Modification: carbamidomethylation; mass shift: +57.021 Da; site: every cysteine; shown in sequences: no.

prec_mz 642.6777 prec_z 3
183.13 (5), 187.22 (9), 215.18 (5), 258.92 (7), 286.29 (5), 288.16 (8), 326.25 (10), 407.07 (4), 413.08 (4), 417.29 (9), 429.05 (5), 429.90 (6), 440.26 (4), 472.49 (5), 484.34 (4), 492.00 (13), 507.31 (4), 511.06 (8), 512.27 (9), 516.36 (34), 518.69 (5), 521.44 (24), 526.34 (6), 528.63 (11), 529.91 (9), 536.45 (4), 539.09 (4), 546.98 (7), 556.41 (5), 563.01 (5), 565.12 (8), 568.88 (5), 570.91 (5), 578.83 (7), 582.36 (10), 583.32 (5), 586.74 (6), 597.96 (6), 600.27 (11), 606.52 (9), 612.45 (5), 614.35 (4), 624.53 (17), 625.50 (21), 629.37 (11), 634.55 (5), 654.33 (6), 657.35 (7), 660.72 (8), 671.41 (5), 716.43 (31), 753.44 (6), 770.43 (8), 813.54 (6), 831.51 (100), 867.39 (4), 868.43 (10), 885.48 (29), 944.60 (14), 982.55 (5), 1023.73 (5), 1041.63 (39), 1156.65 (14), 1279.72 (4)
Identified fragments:
288.16 y2
417.29 y3
516.36 y4
716.43 y6
831.51 y7
944.60 y8
1041.63 y9
521.44 y9^2
1156.65 y10
578.83 y10^2
215.18 b2
286.29 b3
600.27 b6
657.35 b7
770.43 b8
885.48 b9
982.55 b10
492.00 b10^2
612.45 y5-NH3
813.54 y7-H2O
512.27 b5-NH3
582.36 b6-H2O
753.44 b8-NH3
868.43 b9-NH3
1279.72 b13-H2O
187.22 a2
629.37 y5 or a7
Call: TLAENAGLDPIDSLVELR (confidence 99%)
PTMs: none; Molecular formula: C83H140N22O30; Monoisotopic mass: 1925.0106 Da; Intensity explained: 64%; Residues whose order the peaks leave open: T1-L2, E4-A6, S13-L14, L17-R18

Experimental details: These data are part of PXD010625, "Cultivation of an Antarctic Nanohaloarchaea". Sample details: run type: fraction series; organism: Candidatus Nanohaloarchaeum antarcticus with Halorubrum lacusprofundi (enrichment co-culture); material: cells (whole cell protein extract); extract: SDS-PAGE gel slice, in-gel trypsin digest; fraction: gel slice 95-175 kDa. The enzyme used for digestion was trypsin. The peptides were measured on Orbitrap Fusion Lumos. Fragment m/z values are accurate only to about 0.5.